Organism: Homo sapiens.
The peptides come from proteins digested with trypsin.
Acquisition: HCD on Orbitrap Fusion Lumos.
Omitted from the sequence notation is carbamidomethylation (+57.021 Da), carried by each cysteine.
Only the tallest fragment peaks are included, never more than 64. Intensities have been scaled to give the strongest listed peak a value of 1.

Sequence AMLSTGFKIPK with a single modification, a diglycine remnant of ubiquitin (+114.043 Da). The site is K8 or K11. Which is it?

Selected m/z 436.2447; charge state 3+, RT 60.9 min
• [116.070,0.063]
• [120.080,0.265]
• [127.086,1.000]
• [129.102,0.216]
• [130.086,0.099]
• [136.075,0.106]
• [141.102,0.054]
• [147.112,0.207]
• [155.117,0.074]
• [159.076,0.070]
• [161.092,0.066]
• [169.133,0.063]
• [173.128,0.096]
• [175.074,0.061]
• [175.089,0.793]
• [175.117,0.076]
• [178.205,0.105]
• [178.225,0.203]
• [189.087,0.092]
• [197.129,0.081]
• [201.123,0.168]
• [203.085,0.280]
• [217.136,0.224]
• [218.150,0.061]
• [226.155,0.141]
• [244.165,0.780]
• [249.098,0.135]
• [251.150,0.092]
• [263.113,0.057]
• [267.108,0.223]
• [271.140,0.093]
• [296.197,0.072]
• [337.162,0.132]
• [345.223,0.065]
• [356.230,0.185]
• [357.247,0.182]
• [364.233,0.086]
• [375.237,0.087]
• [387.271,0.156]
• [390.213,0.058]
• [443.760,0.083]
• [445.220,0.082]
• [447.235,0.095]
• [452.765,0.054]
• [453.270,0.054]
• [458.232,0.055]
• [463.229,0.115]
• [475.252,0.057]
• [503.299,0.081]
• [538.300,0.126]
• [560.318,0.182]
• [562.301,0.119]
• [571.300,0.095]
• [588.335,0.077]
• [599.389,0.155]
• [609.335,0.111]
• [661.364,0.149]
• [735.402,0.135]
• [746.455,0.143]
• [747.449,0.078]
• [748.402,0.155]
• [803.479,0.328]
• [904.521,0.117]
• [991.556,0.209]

Modified at K8: AMLSTGFK(+114.04)IPK. The evidence from y1 at 147.112, y2 at 244.165 and y3 at 357.247 fits K8 and not K11.

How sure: 99%
Matched peaks: 175.089 [a2] | 244.165 [y2] | 803.479 [y6] | 203.085 [b2] | 120.080 [imm. F] | 129.102 [y1-H2O] | 991.556 [y8] | 147.112 [y1] | 560.318 [GFK(+114.04)I internal] | 357.247 [y3] | 599.389 [y4] | 746.455 [y5] | 226.155 [y2-H2O] | 904.521 [y7] | 609.335 [y10-H2O++] | 130.086 [y1-NH3] | 447.235 [GFK(+114.04) internal] | 443.760 [y7-H2O++] | 503.299 [FK(+114.04)I internal] | 453.270 [y7++ M+1] | 452.765 [y7++]